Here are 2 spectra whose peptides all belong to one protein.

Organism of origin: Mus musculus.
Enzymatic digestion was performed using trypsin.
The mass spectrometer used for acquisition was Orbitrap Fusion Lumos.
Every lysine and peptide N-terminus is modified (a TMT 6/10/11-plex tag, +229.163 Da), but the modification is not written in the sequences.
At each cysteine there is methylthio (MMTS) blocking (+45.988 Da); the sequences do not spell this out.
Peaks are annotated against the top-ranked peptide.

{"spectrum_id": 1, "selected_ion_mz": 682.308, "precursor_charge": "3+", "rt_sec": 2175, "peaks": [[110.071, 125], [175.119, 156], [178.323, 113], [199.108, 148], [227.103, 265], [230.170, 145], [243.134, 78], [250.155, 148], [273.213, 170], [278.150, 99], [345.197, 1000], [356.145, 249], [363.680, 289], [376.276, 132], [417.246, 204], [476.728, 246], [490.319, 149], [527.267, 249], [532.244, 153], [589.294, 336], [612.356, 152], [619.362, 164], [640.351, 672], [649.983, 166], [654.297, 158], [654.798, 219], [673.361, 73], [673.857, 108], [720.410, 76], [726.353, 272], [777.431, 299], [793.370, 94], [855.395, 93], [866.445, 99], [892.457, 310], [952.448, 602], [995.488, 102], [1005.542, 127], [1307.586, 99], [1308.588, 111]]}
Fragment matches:
175.119,y1 +R
417.246,y3 +LE
589.294,y5 +GD
726.353,y6 +H
363.680,y6++
855.395,y7 +E
952.448,y8 +P
476.728,y8++
1307.586,y11 +PEE
654.297,y11++
532.244,y9-H2O++
356.145,internal PEE
110.071,Imm-H
230.170,cleaved tag
654.798,y11++ isotope
1308.588,y11 isotope
Leading candidate: MPS[Phospho]IPEEPEHGDLER (good)

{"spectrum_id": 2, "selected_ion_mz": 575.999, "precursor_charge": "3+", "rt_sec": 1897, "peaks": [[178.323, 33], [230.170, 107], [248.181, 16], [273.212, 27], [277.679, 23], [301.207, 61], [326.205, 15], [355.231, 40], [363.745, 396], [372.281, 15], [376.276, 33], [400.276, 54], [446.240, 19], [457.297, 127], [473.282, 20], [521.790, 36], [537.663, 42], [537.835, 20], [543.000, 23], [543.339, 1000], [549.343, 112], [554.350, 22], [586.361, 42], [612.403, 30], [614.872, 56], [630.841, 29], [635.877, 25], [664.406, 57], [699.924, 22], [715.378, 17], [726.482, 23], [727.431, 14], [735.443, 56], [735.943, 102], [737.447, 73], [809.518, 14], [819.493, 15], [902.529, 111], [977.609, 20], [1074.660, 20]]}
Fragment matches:
376.276,y1 +K
726.482,y4 +PPR
363.745,y4++
301.207,b1 +A
400.276,b2 +V
457.297,b3 +G
554.350,b4 +P
819.493,b7 +PPA
612.403,y3-NH3
355.231,y4-NH3++
809.518,y5-H3PO4
977.609,y7-H3PO4
1074.660,y8-H3PO4
537.835,y8-H3PO4++
586.361,y9-H3PO4++
614.872,y10-H3PO4++
664.406,y11-H3PO4++
902.529,b8-H3PO4
273.212,a1
372.281,a2
543.339,p-H3PO4+++
230.170,cleaved tag
Leading candidate: AVGPPPAT[Phospho]PPRK (firm)

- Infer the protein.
  Striated muscle-specific serine/threonine-protein kinase (Speg, Q62407).